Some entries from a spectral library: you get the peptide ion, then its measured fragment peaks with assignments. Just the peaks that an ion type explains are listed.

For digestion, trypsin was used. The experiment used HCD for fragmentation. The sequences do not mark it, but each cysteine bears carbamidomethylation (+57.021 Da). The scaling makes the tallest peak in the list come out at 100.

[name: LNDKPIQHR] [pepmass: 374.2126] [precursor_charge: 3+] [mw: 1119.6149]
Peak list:
1) 175.119,21% "y1"
2) 312.177,9% "y2"
3) 325.690,14% "y5²⁺"
4) 389.738,15% "y6²⁺"
5) 447.251,9% "y7²⁺"
6) 495.761,20% "y8-NH3²⁺"
7) 504.268,35% "y8²⁺"
8) 553.319,6% "y4"
9) 650.374,100% "y5"
Estimated probability: 99%

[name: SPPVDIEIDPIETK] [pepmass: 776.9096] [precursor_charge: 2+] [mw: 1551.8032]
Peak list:
1) 129.102,53% "y1-H2O"
2) 147.113,33% "y1"
3) 157.097,100% "a2"
4) 169.134,17% "int PV-CO"
5) 185.092,57% "b2"
6) 197.128,17% "int PV"
7) 248.160,15% "y2"
8) 282.145,17% "b3"
9) 294.180,15% "int PPV"
10) 312.155,16% "int PVD"
11) 587.341,91% "y5"
12) 702.369,19% "y6"
13) 733.392,43% "y13²⁺"
14) 815.458,16% "y7"
15) 944.496,24% "y8"
16) 966.477,18% "b9"
17) 1057.573,18% "y9"
18) 1154.586,15% "y10-H2O"
19) 1172.608,31% "y10"
20) 1271.675,16% "y11"
21) 1368.724,75% "y12"
Estimated probability: 99%

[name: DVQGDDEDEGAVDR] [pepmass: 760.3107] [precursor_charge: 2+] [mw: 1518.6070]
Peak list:
1) 175.119,19% "y1"
2) 186.087,5% "int QG"
3) 187.108,74% "a2"
4) 215.103,29% "b2"
5) 290.146,16% "y2"
6) 301.114,6% "int QGD"
7) 343.162,10% "b3"
8) 389.215,15% "y3"
9) 460.250,6% "y4"
10) 500.249,11% "y5-NH3"
11) 517.273,33% "y5"
12) 628.307,4% "y6-H2O"
13) 644.258,46% "y12-H2O²⁺"
14) 646.315,27% "y6"
15) 653.263,7% "y12²⁺"
16) 872.372,5% "y8-H2O"
17) 890.386,19% "y8"
18) 1005.412,26% "y9"
19) 1120.440,22% "y10"
20) 1159.449,5% "y11-H2O"
21) 1177.461,100% "y11"
22) 1288.493,23% "y12-NH3"
23) 1305.518,8% "y12"
Estimated probability: 99%

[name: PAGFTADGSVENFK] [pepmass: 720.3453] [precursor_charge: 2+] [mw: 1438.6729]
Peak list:
1) 120.081,81% "imm F"
2) 129.102,87% "y1-H2O"
3) 130.087,32% "y1-NH3"
4) 141.102,93% "a2"
5) 147.113,78% "y1"
6) 169.097,97% "b2"
7) 226.118,100% "b3"
8) 345.190,84% "a4"
9) 373.183,33% "b4"
10) 537.268,26% "y4"
11) 780.392,69% "y7"
12) 895.419,58% "y8"
13) 966.452,79% "y9"
14) 1032.477,52% "b11"
15) 1067.501,100% "y10"
16) 1214.582,30% "y11"
17) 1271.591,80% "y12"
18) 1342.628,39% "y13"
Estimated probability: 99%

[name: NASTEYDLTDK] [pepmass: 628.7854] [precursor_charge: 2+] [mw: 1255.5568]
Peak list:
1) 129.102,46% "y1-H2O"
2) 130.086,8% "y1-NH3"
3) 136.076,21% "imm Y"
4) 147.113,28% "y1"
5) 158.092,86% "a2"
6) 186.087,56% "b2"
7) 189.087,16% "int ST"
8) 203.103,9% "int TE-CO"
9) 231.097,8% "int TE"
10) 255.109,9% "b3-H2O"
11) 262.141,8% "y2"
12) 363.188,19% "y3"
13) 476.270,21% "y4"
14) 591.300,18% "y5"
15) 754.355,39% "y6"
16) 883.401,34% "y7"
17) 984.455,43% "y8"
18) 1071.481,100% "y9"
Estimated probability: 99%